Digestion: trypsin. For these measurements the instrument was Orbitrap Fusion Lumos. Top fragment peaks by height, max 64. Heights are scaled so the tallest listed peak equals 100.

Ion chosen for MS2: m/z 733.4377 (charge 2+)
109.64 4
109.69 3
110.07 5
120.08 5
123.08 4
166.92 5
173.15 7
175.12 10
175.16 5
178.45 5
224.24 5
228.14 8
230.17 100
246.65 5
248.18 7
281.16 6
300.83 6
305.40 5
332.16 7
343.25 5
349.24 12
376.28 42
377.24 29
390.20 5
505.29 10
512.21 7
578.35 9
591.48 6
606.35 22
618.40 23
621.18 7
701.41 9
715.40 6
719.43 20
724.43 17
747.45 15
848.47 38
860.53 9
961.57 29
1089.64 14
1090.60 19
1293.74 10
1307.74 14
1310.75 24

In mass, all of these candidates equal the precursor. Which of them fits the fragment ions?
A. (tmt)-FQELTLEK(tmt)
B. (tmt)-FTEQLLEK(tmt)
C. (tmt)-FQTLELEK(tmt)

C, i.e. (tmt)-FQTLELEK(tmt).

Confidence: very strong, 99%
Interpreted peaks: imm(F) (120.08), intact tag (230.17), a1 (349.24), y1 (376.28), b1 (377.24), b2 (505.29), a3 (578.35), b3 (606.35), y3 (618.40), b4-H2O (701.41), b4 (719.43), parent-H2O^2+ (724.43), y4 (747.45), b5 (848.47), y5 (860.53), b6 (961.57), y7 (1089.64), b7 (1090.60)